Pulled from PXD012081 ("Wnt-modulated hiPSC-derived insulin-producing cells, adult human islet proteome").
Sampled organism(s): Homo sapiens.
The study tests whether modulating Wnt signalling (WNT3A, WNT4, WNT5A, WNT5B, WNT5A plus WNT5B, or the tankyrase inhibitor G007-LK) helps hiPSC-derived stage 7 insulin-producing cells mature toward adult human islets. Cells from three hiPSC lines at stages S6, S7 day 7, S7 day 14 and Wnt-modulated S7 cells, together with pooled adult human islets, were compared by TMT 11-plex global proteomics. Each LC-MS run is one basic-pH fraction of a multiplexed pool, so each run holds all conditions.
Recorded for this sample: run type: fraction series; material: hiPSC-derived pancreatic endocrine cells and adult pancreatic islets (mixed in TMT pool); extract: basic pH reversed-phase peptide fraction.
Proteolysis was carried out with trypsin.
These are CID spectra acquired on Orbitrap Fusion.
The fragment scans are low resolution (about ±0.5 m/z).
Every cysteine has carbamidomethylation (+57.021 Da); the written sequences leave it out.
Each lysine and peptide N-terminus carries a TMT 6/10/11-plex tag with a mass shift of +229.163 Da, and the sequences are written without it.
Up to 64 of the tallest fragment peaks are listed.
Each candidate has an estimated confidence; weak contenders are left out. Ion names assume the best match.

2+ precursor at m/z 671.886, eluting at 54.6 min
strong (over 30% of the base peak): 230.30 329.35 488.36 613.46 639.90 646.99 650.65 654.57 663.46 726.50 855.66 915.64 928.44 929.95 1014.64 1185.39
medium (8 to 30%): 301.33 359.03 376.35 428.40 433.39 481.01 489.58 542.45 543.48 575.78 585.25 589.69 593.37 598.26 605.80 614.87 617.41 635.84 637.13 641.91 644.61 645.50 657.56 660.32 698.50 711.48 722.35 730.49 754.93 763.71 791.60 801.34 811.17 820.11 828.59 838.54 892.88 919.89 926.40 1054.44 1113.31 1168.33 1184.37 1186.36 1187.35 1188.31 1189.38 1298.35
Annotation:
y(4) 488.36
y(5) 617.41
y(6) 730.49
y(8) 915.64
y(9) 1014.64
b(1) 329.35
b(2) 428.40
b(3) 542.45
b(4) 613.46
b(5) 726.50
b(6) 855.66
b(6)-NH3 838.54
a(1) 301.33
b(3) 13C 543.48
Sequence: VVNALEAQNR - very strong
Elemental formula: C54[13C]4H100N17[15N]O18
Calculated mass: 1341.7568 Da
Matched intensity: 33%
Bond coverage: 6 of 9
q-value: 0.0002
Neutral mass: 1341.757 Da
Stretches of unproven order: A7-R10